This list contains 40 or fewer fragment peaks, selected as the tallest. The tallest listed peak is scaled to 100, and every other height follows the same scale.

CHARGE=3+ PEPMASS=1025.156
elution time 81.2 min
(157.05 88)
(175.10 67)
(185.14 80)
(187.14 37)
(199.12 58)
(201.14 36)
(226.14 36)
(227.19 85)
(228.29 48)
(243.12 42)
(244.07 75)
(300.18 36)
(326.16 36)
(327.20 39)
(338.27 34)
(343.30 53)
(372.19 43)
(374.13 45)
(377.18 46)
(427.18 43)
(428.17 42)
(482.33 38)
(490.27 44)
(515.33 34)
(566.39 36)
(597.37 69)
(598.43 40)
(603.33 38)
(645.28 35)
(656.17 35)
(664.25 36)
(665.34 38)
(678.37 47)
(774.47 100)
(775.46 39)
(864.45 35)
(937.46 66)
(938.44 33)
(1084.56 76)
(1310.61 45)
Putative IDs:
- [+27.9949]-LSAAGLDYYNHNLDTSPEFYGNIITTR [less likely, 25%]
Peak assignments: 157.05 = y1-H2O | 175.10 = y1 | 201.14 = a2 | 300.18 = b3 | 377.18 = y3 | 490.27 = y4 | 603.33 = y5 | 774.47 = y7 | 775.46 = y7 iso1 | 937.46 = y8 | 938.44 = y8 iso1 | 1084.56 = y9 | 1310.61 = y11

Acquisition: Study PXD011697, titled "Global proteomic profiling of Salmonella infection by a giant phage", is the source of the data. Sample conditions: organism: Salmonella enterica serovar Typhimurium; material: cells; medium: M9CA medium with glucose. The proteins had been digested by trypsin. Data acquired on Orbitrap Fusion Lumos. The fragment scans are low resolution (about ±0.5 m/z).